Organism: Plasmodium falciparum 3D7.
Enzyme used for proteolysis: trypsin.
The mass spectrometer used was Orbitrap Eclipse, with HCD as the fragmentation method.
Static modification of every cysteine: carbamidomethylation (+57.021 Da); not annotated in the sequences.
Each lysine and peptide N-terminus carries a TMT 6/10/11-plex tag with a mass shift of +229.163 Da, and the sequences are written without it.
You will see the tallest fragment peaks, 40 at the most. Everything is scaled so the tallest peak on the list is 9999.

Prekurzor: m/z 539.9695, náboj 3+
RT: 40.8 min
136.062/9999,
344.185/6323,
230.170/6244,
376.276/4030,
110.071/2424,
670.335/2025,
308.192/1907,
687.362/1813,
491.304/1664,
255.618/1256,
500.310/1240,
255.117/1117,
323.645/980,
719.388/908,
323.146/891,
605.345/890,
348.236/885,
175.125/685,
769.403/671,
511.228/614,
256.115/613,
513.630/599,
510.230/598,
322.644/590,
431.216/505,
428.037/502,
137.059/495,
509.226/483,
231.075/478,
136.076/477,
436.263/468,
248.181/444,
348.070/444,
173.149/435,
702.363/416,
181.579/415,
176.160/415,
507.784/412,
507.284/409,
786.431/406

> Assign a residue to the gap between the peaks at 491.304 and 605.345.
That is a gap of 114.041, so it matches asparagine (N) (residue mass 114.043).

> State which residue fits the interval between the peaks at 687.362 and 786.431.
Gap 99.069: valine (V), residue mass 99.068.

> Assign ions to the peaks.
230.170 cleaved tag | 344.185 b4^2 | 376.276 y1 | 491.304 y2 | 507.284 b7^2 | 507.784 b7^2 isotope | 605.345 y3 | 670.335 b4-17 | 687.362 b4 | 702.363 y4-17 | 719.388 y4 | 769.403 b5-17 | 786.431 b5

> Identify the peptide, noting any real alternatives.
REGDVLNNDK (very high, 99%)

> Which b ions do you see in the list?
b4, b5 and b7.